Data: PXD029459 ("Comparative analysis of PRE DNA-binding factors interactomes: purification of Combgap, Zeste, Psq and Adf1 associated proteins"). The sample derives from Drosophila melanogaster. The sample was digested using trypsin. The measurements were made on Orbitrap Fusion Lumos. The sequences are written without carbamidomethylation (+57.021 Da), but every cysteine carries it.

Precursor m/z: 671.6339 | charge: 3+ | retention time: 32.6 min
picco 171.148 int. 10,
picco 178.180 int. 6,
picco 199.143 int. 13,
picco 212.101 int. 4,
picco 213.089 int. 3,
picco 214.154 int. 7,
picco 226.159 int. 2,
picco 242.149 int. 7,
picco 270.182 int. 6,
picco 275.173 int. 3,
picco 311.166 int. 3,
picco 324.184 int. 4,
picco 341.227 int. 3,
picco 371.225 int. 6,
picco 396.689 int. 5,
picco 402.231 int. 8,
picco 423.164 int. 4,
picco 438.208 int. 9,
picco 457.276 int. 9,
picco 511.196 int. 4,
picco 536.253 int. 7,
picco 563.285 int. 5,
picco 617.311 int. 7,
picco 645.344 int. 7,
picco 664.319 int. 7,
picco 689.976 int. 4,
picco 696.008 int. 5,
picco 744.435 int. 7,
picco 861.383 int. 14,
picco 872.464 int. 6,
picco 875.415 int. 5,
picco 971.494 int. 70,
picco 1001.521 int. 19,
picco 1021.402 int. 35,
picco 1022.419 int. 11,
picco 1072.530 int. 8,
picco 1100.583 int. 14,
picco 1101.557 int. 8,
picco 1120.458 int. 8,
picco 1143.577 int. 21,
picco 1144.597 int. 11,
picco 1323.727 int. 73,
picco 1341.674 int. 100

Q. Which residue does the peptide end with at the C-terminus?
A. Lysine, i.e. K.

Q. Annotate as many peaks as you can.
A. 457.276: y4; 617.311: y5; 861.383: y7; 1021.402: y8; 1120.458: y9; 423.164: b3; 536.253: b4; 664.319: b5; 875.415: b7-H2O

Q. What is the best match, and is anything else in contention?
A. FQM[+15.9949]IQQTVCDECPNVK (confident)

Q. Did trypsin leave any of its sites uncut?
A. No, none.

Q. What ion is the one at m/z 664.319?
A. That's b5 at m/z 664.319, in other words the first 5 residues (FQMIQ), charge 1+.

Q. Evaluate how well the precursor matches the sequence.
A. Calculated m/z 671.6340 implies an error of -0.1 ppm.

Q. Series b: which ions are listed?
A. b3, b4 and b5.